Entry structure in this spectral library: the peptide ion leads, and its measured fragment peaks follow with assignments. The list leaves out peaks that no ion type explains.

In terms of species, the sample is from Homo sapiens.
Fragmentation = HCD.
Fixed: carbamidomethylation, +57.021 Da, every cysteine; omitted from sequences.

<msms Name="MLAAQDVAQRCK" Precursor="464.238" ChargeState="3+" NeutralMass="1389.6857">
<mz>101.07 104.05 115.09 129.10 130.09 143.08 147.11 157.13 185.13 200.10 217.14 218.14 244.09 245.13 271.14 307.14 315.13 316.17 381.21 386.17 438.72 493.75 494.24 502.75 538.27 565.28 573.79 591.31 630.33 645.32 662.34 761.41 859.41 876.44 1004.50 1075.53</mz>
<abundance>0.11 0.36 0.08 0.15 0.07 0.09 0.12 0.06 0.10 0.07 1.00 0.07 0.10 0.19 0.04 0.05 0.07 0.05 0.07 0.11 0.05 0.10 0.23 0.15 0.32 0.04 0.85 0.11 0.28 0.05 0.33 0.16 0.04 0.27 0.06 0.03</abundance>
<assignment>"Imm-Q" "Imm-M" "internal AA-CO" "y1-H2O" "y1-NH3" "internal AA" "y1" "internal LA-CO" "internal LA" "internal AQ" "a2" "a2 13C" "internal QD" "b2" "internal AAQ" "y2" "internal AQD" "b3" "y6++" "internal AAQD" "y7++" "y8-H2O++" "y8-NH3++" "y8++" "y9++" "y10-NH3++" "y10++" "y4" "y11++" "y5-NH3" "y5" "y6" "y7-NH3" "y7" "y8" "y9"</assignment>
</msms>
ID confidence: high, 99%

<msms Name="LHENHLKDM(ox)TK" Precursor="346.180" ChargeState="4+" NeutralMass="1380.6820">
<mz>110.07 129.10 130.09 147.11 223.16 248.16 251.15 317.91 318.16 331.20 363.14 376.21 380.20 381.16 423.54 446.23 510.23 518.21 574.33 603.31 620.31 631.30 638.32</mz>
<abundance>1.00 0.64 0.23 0.21 0.08 0.08 0.38 0.08 0.13 0.08 0.26 0.17 0.16 0.15 0.52 0.23 0.21 0.46 0.26 0.07 0.05 0.08 0.21</abundance>
<assignment>"Imm-H" "y1-H2O" "y1-NH3" "y1" "a2" "y2" "b2" "y10++++" "y10++++ 13C" "y3-CH4SO" "internal HEN-H2O" "y6++" "b3" "internal HEN" "y10+++" "y4-CH4SO" "y4" "internal HENH" "y5-CH4SO" "a5" "y5-H2O" "b5" "y5"</assignment>
</msms>
ID confidence: high, 99%